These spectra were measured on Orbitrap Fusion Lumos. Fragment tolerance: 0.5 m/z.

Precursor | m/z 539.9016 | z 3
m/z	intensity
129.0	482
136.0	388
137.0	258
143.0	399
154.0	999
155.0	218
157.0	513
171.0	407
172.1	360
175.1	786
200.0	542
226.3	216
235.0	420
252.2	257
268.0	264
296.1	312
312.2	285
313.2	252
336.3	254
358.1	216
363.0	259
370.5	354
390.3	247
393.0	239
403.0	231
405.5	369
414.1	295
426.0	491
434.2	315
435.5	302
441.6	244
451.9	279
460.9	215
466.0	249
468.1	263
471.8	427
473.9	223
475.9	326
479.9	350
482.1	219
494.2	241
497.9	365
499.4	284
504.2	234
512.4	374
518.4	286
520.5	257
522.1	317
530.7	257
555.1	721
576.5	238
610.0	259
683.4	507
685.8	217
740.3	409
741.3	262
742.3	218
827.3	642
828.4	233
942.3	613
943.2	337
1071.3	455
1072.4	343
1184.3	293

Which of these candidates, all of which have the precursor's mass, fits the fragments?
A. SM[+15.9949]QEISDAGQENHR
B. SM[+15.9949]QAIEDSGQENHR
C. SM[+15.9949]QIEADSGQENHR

B (SM[+15.9949]QAIEDSGQENHR).

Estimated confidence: confident, 99%
Peak identities: {"157.0": "y1-H2O", "175.1": "y1", "235.0": "b2", "312.2": "y2", "358.1": "y9 3+", "363.0": "b3", "414.1": "y7 2+", "426.0": "y3", "434.2": "b4", "468.1": "b9 2+", "471.8": "y8 2+", "555.1": "y4", "683.4": "y5 or y12-H2O 2+", "740.3": "y6", "827.3": "y7", "828.4": "y7 iso1", "942.3": "y8", "943.2": "y8 iso1", "1071.3": "y9", "1072.4": "y9 iso1", "1184.3": "y10"}